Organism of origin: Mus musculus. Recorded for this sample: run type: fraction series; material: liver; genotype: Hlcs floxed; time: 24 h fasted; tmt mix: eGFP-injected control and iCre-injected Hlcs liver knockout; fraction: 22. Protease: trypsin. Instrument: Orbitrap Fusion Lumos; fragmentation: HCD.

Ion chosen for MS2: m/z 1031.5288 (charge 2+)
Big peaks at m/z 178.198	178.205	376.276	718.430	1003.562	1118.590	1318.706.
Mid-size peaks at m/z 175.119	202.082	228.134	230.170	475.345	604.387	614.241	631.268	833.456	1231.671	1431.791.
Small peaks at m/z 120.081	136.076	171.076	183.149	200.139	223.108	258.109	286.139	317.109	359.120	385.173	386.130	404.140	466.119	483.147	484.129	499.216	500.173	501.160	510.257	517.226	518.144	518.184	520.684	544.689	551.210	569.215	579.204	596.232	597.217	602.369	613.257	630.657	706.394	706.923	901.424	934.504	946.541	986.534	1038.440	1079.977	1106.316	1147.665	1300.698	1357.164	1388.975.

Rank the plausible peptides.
{"NSDSNLLSLDGLDNEVK(+229.16)": 0.99}

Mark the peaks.
1318.706 y10 | 376.276 y1 | 1003.562 y7 | 1118.590 y8 | 718.430 y4 | 230.170 intact tag | 475.345 y2 | 1231.671 y9 | 1431.791 y11 | 833.456 y5 | 202.082 b2 | 614.241 b6-NH3 | 604.387 y3 | 631.268 b6 | 228.134 internal NL | 317.109 b3 | 501.160 b5-NH3 | 518.184 b5 | 1300.698 y10-H2O | 386.130 b4-H2O | 986.534 y7-NH3 | 500.173 b5-H2O | 613.257 b6-H2O | 946.541 y6 | 286.139 internal LDG | 200.139 internal NL-CO | 404.140 b4 | 359.120 internal DNE

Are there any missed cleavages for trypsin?
Missed sites: 0.